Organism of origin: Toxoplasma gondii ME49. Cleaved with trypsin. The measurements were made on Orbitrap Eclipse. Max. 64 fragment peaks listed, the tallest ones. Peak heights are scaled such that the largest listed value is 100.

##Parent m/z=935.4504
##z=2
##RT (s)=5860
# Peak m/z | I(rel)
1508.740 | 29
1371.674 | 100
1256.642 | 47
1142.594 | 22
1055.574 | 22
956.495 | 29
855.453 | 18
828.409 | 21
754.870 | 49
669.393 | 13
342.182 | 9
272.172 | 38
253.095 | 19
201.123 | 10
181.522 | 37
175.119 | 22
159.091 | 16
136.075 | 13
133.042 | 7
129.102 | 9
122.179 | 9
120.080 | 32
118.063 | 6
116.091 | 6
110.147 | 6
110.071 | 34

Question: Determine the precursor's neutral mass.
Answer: Applying (m/z − 1.00728) × 2 yields 1868.886 Da.

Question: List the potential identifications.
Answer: DVFHDNSVTWLAFYR
ID confidence: firm
Lower-ranked matches: none found

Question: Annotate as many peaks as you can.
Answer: 110.071 is immonium H | 120.080 is immonium F | 136.075 is immonium Y | 159.091 is immonium W | 175.119 is y1+ | 201.123 is int VT | 253.095 is int HD | 754.870 is y12++ | 828.409 is y13++ | 855.453 is y6+ | 956.495 is y7+ | 1055.574 is y8+ | 1142.594 is y9+ | 1256.642 is y10+ | 1371.674 is y11+ | 1508.740 is y12+

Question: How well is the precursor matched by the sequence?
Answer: Since the calculated m/z is 935.4496, the error works out to +0.9 ppm.

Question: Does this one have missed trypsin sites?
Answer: No.